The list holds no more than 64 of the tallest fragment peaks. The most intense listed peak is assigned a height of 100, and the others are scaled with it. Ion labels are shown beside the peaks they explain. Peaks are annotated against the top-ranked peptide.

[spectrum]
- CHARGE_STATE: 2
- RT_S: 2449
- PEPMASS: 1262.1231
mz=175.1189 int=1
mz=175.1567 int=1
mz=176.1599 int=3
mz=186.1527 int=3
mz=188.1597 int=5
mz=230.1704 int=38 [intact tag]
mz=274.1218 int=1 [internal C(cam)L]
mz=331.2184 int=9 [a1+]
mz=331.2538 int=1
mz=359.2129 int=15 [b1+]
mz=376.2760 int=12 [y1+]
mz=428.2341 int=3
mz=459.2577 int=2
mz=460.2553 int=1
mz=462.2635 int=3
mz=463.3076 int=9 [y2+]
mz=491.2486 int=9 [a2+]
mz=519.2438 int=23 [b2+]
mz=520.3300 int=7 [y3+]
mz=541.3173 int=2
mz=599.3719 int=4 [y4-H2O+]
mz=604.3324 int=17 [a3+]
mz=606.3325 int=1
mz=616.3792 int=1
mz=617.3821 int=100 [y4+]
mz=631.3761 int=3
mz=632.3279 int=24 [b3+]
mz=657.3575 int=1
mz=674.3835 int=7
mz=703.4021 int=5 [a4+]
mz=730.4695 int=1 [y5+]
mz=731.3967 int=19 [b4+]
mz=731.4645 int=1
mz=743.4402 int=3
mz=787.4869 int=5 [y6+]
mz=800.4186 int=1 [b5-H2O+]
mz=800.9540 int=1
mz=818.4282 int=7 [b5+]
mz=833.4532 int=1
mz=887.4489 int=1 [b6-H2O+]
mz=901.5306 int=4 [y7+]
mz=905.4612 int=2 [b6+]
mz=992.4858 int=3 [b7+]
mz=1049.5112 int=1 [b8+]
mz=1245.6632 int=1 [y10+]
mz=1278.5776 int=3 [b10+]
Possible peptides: {"(tmt)-EC(cam)LVSSSGNDNTENGLPGSK(tmt)": "99%"}
Chemical formula: C97[13C]8H173N27[15N]2O40S
Matched intensity: 88%
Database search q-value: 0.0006
Protein's organism: Mus musculus

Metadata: The biological material was derived from Mus musculus. Recorded for this sample: strain: C57BL/6 background; material: tibialis anterior muscle; health: mixed: healthy and Duchenne muscular dystrophy models; time: 16 weeks of age; multiplexed genotypes: wild type, mdx, mdx52 (3 mice each); fraction: IEF fraction 22. Digest: trypsin. The instrument in this experiment was Q Exactive; ions were fragmented by HCD.